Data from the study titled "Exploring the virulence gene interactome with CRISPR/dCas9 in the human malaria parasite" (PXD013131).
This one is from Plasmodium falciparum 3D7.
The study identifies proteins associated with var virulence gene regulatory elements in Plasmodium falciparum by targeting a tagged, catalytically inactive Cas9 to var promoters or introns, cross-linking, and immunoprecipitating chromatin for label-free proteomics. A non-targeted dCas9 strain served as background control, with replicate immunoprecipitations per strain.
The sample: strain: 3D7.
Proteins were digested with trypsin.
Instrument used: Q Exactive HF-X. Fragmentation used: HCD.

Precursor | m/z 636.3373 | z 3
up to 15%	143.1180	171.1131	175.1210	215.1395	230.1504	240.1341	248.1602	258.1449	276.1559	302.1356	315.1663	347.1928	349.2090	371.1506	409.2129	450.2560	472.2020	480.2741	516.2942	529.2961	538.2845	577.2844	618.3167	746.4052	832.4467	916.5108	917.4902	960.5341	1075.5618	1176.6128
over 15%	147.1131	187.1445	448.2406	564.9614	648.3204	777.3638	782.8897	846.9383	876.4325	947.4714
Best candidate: unassigned
Observed mass: 1905.990 Da